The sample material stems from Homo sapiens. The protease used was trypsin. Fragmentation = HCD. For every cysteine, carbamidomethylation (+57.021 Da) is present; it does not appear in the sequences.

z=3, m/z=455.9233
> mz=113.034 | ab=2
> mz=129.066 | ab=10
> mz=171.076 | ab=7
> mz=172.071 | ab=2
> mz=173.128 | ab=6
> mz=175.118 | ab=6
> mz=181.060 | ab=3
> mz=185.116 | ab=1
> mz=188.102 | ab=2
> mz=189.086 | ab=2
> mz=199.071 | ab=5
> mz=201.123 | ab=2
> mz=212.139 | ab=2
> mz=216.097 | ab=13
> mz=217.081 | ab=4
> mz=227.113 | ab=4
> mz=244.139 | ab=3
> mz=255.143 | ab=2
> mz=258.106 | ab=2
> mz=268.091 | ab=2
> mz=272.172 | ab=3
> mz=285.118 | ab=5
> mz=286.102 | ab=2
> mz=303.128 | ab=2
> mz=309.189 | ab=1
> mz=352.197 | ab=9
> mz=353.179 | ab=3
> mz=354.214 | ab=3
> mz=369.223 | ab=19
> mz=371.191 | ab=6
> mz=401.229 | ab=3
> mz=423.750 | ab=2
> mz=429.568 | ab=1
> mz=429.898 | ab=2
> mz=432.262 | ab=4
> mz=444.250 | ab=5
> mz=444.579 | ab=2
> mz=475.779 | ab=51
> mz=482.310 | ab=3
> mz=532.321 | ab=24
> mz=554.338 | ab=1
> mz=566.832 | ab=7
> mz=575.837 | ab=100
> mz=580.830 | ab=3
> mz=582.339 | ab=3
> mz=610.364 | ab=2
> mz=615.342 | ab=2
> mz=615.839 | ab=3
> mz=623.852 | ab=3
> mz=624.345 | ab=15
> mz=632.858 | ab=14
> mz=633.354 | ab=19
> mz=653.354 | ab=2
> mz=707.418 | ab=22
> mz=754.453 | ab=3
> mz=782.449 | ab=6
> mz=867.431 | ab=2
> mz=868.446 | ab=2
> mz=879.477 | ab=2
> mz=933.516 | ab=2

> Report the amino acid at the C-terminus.
Arginine [R].

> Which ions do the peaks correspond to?
175.12 y_1 +R
272.17 y_2 +P
369.22 y_3 +P
185.12 y_3++
482.31 y_4 +L
610.36 y_6 +GA
707.42 y_7 +P
354.21 y_7++
432.26 y_8++ +R
475.78 y_9++ +S
532.32 y_10++ +L
575.84 y_11++ +S
632.86 y_12++ +N
216.10 b_2 +TN
303.13 b_3 +S
255.14 y_2-NH3
352.20 y_3-NH3
423.75 y_8-NH3++
933.52 y_9-NH3
566.83 y_11-H2O++
623.85 y_12-H2O++
624.35 y_12-NH3++
199.07 b_2-NH3
285.12 b_3-H2O
286.10 b_3-NH3
867.43 b_9-NH3
188.10 a_2
129.07 int(GA)
173.13 int(SL-CO)
201.12 int(SL)
244.14 int(SR)
633.35 y_12++ iso1

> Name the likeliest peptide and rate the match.
TNSLSRPGALPPR, probability 0.99

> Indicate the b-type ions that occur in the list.
b2 and b3.

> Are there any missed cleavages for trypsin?
None.